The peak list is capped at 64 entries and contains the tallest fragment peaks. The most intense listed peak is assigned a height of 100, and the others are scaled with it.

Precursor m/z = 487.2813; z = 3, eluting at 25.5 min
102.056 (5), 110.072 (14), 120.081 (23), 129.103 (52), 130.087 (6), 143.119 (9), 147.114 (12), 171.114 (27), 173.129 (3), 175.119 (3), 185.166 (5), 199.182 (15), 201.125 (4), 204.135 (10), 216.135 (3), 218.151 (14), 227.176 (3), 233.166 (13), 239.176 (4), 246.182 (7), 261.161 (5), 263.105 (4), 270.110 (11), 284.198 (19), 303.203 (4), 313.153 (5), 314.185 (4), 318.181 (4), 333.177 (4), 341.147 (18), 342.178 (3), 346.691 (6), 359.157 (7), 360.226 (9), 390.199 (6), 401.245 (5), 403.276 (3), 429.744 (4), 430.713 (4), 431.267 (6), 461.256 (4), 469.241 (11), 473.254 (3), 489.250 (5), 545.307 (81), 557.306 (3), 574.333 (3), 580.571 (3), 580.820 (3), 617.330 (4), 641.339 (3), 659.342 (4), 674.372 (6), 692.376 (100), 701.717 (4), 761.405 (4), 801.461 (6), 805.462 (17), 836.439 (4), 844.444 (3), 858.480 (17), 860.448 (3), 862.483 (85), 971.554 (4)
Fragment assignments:
147.11  y1 +K
574.33  y5
801.46  y8 +GGI
858.48  y9 +G
429.74  y9^2+
971.55  y10 +I
617.33  y12^2+ +FD
227.18  b2 +II
129.10  y1-H2O
130.09  y1-NH3
557.31  y5-NH3
199.18  a2
120.08  F immonium
Candidate peptides: {"IIFDIGGGIQNGKK": "90%"}
PTMs: none
Calculated mass: 1458.8195 Da
Bonds covered: 6 of 13

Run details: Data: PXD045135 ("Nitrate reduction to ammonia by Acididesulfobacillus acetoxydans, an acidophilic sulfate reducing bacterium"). The specimen is from Acididesulfobacillus acetoxydans. Sample details: strain: DSM 29876; material: cells; medium: anoxic basal medium with glycerol and yeast extract; time: mid-exponential phase; treatment: sulfate as electron acceptor (20 mM sulfate). Proteolysis: trypsin. The instrument in this experiment was Orbitrap Exploris 480; ions were fragmented by HCD.